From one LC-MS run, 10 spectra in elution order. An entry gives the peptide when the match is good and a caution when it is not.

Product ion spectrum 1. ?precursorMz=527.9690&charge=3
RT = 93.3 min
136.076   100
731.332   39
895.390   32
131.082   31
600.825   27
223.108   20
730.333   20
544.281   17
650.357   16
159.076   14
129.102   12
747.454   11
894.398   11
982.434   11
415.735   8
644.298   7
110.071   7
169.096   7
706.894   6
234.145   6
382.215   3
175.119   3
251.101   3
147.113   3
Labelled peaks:
| m/z | ion |
|---|---|
| 175.119 | y1 +R |
| 415.735 | y8^2 |
| 544.281 | y11^2 +AAD |
| 600.825 | y12^2 +I |
| 650.357 | y13^2 +V |
| 706.894 | y14^2 +L |
| 169.096 | b2 +AP |
Top hit: APLVIAADGANSAVRR selected as M+1 [0.90]
Modified residues: none; Protein: Oxidoreductase involved in anerobic synthesis of ubiquinone, FAD/NAD(P)-binding domain (visC, Q88CI4); Stretches of unproven order: A1-P2, A6-D8, G9-R15

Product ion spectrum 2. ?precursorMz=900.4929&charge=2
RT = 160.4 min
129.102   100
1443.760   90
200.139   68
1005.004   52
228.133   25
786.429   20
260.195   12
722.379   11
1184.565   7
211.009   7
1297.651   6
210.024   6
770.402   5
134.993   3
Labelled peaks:
| m/z | ion |
|---|---|
| 260.195 | y2 +IK |
| 1443.760 | y13 |
| 722.379 | y13^2 |
| 786.429 | y14^2 +K |
| 228.133 | b2 +NI |
| 1184.565 | b11 |
| 1297.651 | b12 +L |
| 770.402 | b14^2 +IE |
| 129.102 | y1-H2O |
| 200.139 | a2 |
Top hit: NIKPFGGHEFGLIEIK selected as M+1 [0.90]
Modified residues: none; Protein: Acylneuraminate cytidylyltransferase (PP_1790, Q88LY6); Stretches of unproven order: N1-I2, P4-G11, I13-E14, I15-K16

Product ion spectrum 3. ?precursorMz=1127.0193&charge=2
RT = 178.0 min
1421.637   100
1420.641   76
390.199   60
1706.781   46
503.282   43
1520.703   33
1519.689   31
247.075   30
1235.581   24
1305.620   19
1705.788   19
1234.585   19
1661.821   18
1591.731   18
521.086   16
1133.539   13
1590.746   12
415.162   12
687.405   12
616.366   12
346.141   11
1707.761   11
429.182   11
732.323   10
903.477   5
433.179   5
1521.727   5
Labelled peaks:
| m/z | ion |
|---|---|
| 390.199 | y3 +NEK |
| 503.282 | y4 +I |
| 616.366 | y5 +L |
| 687.405 | y6 +A |
| 903.477 | y8 +SE |
| 1133.539 | y10 +DD |
| 1234.585 | y11 +T |
| 1305.620 | y12 +A |
| 1420.641 | y13 +D |
| 1590.746 | y15 +AV |
| 1705.788 | y16 +D |
| 247.075 | b2 +MD |
| 346.141 | b3 +V |
| 433.179 | b4 +S |
| 732.323 | b7 +LDA |
| 415.162 | b4-H2O |
| 1235.581 | y11+i |
| 1421.637 | y13+i |
| 1706.781 | y16+i |
Top hit: MDVSLDAVDATDDSEALINEK selected as M+2 [0.99]
Modified residues: none; Protein: ATP-binding protein (PP_3988, Q88FU4); Stretches of unproven order: M1-D2, S14-E15, N19-K21

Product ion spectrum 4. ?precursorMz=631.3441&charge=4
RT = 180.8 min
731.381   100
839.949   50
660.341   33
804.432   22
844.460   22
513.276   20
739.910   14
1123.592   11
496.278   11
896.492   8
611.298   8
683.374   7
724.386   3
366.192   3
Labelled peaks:
| m/z | ion |
|---|---|
| 724.386 | y6 |
| 1123.592 | y11 |
| 804.432 | y17^2 |
| 839.949 | y18^2 +A |
| 844.460 | b9 |
Top hit: SM[+15.9949]LVGAVLGAVGVTAGGAVATYSLVN[+0.9840]K [0.50]

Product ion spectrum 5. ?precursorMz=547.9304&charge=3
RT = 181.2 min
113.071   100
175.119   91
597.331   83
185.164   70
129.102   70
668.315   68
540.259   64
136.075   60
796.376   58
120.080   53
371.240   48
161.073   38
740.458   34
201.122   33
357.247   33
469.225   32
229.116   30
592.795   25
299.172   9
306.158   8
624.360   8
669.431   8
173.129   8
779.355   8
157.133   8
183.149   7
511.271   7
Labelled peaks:
| m/z | ion |
|---|---|
| 175.119 | y1 +R |
| 306.158 | y2 +M |
| 469.225 | y3 +Y |
| 540.259 | y4 +A |
| 668.315 | y5 +Q |
| 796.376 | y6 +Q |
| 779.355 | y6-NH3 |
| 161.073 | a2 |
| 201.122 | internal VE-CO |
| 229.116 | internal VE |
| 136.075 | immonium Y |
Top hit: GMSDVELLQQAYMR selected as M+1 [0.90]
Modified residues: none; Protein: Endolytic murein transglycosylase (yceG, Q88LL2); Stretches of unproven order: G1-L8

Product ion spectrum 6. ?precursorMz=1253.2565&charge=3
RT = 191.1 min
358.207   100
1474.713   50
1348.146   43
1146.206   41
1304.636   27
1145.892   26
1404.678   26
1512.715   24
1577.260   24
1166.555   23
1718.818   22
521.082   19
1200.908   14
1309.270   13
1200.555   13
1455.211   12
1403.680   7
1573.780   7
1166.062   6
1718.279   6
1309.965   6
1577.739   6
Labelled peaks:
| m/z | ion |
|---|---|
| 1304.636 | y24^2 |
| 1348.146 | y25^2 +S |
| 1404.678 | y26^2 +L |
| 1455.211 | y27^2 +T |
| 1512.715 | y28^2 +D |
| 1577.260 | y29^2 +Q[+0.9840] |
| 1718.818 | y31^2 +PW |
| 1146.206 | y31^3 |
Top hit: SAYPWQ[+0.9840]DTLSGPDSLAQMQLNNPDASGNIRPQER [0.50]; alternatively SAYPWQDTLSGPDSLAQMQLNNPDASGNIRPQER selected as M+1 [0.05]

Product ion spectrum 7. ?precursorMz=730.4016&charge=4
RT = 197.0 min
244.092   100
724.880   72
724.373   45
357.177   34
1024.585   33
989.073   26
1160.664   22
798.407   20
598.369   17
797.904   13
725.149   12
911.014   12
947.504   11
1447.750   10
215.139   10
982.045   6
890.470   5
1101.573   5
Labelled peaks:
| m/z | ion |
|---|---|
| 1160.664 | y10 |
| 911.014 | y16^2 |
| 989.073 | y18^2 +GV |
| 1024.585 | y19^2 +A |
| 244.092 | b2 +DQ |
| 357.177 | b3 +I |
Top hit: DQIIEAAQAGVNGYVVKPFTAQVLKEK selected as M+2 [0.60]

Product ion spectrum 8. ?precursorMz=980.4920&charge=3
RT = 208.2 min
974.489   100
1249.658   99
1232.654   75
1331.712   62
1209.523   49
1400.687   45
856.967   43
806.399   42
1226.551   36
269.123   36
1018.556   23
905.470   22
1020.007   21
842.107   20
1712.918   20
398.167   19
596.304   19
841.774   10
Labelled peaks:
| m/z | ion |
|---|---|
| 806.399 | y7 |
| 905.470 | y8 +V |
| 1018.556 | y9 +L |
| 1232.654 | y11 +DV |
| 1331.712 | y12 +V |
| 1712.918 | y16 |
| 856.967 | y16^2 |
| 1226.551 | b12 |
| 269.123 | b3-H2O |
| 398.167 | b4-H2O |
| 1209.523 | b12-NH3 |
| 974.489 | p-NH3^3 |
| 596.304 | internal PGNIVD |
Top hit: QASEPGHISTSMPGNIVDVLVKEGDMVK selected as M+1 [0.45]; alternatively QATDPGHVSTTMPGNIVDVLVKEGDMVK selected as M+1 [0.10]

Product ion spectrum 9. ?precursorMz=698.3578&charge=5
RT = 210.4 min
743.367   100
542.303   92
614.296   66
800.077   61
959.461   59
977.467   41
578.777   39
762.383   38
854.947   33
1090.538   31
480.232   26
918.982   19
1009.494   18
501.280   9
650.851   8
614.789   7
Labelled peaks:
| m/z | ion |
|---|---|
| 542.303 | y6 |
| 578.777 | y11^2 |
| 614.296 | y12^2 +A |
| 854.947 | y17^2 |
| 918.982 | y18^2 +K |
| 762.383 | y22^3 |
| 800.077 | y23^3 +L |
| 743.367 | b7 |
| 977.467 | b9 +FS |
| 959.461 | b9-H2O |
| 480.232 | b9-H2O^2 |
Top hit: RAVEGTEFSILN[+0.9840]DAFKGPTLIAFSNEHPGAAAR [0.60]; alternatively RAVEGTEFSILNDAFKGPTLIAFSNEHPGAAAR selected as M+1 [0.25]
Protein: Large ribosomal subunit protein uL10 (rplJ, Q88QP3)

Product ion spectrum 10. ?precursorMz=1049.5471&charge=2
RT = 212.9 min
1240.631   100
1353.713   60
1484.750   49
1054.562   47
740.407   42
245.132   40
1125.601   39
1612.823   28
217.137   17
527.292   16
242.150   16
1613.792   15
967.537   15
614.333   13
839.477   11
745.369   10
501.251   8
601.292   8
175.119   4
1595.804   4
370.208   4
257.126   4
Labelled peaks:
| m/z | ion |
|---|---|
| 175.119 | y1 +R |
| 527.292 | y5 |
| 740.407 | y7 +NV |
| 839.477 | y8 +V |
| 967.537 | y9 +Q |
| 1054.562 | y10 +S |
| 1125.601 | y11 +A |
| 1240.631 | y12 +D |
| 1353.713 | y13 +I |
| 1484.750 | y14 +M |
| 1612.823 | y15 +Q |
| 245.132 | b2 +LM |
| 614.333 | b5 +LQQ |
| 745.369 | b6 +M |
| 1595.804 | y15-NH3 |
| 217.137 | a2 |
| 242.150 | internal LQ |
| 257.126 | internal QQ |
| 370.208 | internal LQQ |
| 501.251 | internal MLQQ |
Top hit: LMLQQMIDASQVNVN[-17.0265]GVVR [0.35]; alternatively IMLQQMIDASQVNVN[-17.0265]GVVR [0.35]

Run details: This sample is of Pseudomonas putida KT2440 origin. Sample details: strain: PaW85 (KT2440 isogenic); material: whole cells; genotype: wild type; medium: M9 glucose + casamino acids; time: mid-log phase. enzyme=trypsin. Spectra from LTQ Orbitrap XL.